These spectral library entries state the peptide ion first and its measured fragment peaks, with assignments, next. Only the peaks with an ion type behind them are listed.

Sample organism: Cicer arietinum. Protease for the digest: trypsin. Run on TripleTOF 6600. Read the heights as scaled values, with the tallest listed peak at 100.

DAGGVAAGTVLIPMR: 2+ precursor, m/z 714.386
301.1130 40 b4
386.1826 20 y3-NH3
400.1871 13 b5
403.2137 42 y3
516.2891 27 y4
629.3719 27 y5
728.4494 20 y6
829.4870 15 y7
886.5229 52 y8
957.5569 73 y9
1028.5878 100 y10
1184.6709 13 y12
P(correct): 99%

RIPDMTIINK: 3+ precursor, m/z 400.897
104.0526 20 Imm-M
227.1735 17 internal II
261.1547 37 y2
270.1930 19 b2
294.6901 17 y5++
357.6845 10 b6++
374.2390 64 y3
482.2696 100 b4
487.3236 48 y4
588.3727 41 y5
613.3132 56 b5
696.3447 20 b6-H2O
714.3619 32 b6
719.4171 6 y6
827.4496 5 b7
P(correct): 99%

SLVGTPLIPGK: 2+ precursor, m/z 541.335
130.0850 8 y1-NH3
147.1110 12 y1
173.1291 61 a2
201.1226 61 b2
258.1432 8 internal VGT
283.1736 12 y3-H2O
300.1895 8 b3
301.1859 100 y3
440.2569 8 b5-H2O
527.3570 12 y5
624.4101 33 y6
650.3873 16 b7-H2O
764.4639 4 y8-H2O
781.4751 8 b8
782.4855 37 y8
881.5461 45 y9
P(correct): 99%

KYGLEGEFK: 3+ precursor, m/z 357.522
120.0793 9 Imm-F
129.1023 14 y1-H2O
147.1108 11 y1
294.1841 37 y2
349.1905 45 b3
445.2466 9 b4-NH3
462.2693 75 b4
480.2443 100 y4
591.2792 66 y5-H2O
609.2874 38 y5
P(correct): 99%